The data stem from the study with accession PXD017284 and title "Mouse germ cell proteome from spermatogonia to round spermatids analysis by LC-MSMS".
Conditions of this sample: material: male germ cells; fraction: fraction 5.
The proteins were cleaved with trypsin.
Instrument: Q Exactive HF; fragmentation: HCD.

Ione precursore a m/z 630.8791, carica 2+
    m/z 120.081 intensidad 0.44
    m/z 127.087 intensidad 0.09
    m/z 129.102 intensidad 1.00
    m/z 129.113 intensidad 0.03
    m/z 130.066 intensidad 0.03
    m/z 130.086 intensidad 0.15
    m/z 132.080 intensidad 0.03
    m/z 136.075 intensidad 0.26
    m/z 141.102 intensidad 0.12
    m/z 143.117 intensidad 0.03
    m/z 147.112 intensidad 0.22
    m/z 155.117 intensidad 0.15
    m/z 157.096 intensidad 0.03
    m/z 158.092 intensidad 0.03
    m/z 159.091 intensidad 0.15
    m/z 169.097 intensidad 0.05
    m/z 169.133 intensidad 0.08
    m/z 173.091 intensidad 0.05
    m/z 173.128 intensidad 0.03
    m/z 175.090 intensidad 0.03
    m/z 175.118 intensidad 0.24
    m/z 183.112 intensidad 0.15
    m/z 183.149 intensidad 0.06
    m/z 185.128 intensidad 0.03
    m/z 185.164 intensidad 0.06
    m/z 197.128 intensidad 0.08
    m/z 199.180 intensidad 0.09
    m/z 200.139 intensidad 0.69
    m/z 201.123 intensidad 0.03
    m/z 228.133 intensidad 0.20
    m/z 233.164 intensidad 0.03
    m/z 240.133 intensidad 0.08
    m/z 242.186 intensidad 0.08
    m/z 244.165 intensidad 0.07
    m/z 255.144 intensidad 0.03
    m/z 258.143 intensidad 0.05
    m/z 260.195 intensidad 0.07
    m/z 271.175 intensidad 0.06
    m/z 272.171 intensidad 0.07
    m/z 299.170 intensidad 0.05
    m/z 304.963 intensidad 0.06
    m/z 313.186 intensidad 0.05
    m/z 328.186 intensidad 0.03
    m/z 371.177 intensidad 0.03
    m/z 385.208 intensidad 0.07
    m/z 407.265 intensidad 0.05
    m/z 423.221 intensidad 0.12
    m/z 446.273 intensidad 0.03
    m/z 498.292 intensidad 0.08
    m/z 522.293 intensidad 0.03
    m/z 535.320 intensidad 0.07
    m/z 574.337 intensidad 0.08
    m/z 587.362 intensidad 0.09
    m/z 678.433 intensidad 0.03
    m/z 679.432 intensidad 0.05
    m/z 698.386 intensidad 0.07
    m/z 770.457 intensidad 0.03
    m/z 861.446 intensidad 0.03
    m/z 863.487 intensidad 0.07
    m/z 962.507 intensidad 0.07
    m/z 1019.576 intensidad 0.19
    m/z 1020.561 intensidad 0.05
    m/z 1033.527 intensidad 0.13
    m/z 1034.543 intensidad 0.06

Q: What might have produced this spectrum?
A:
1. LKGVIDLVFEK	0.99

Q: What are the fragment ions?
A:
120.081 F immonium
129.102 y1-H2O
130.086 y1-NH3
147.112 y1
242.186 b2
258.143 y2-H2O
328.186 int. VID
385.208 int. GVID
423.221 y3
522.293 y4
574.337 y10^2
863.487 y7
1019.576 y9
Apparently also in the isolation window: NIATYYGAFIK, 2+, precursor 630.83. Ions: b2 228.133, y2 260.195, b3 299.170, y3 407.265, y5 535.320, y6 698.386, y7 861.446, y9 1033.527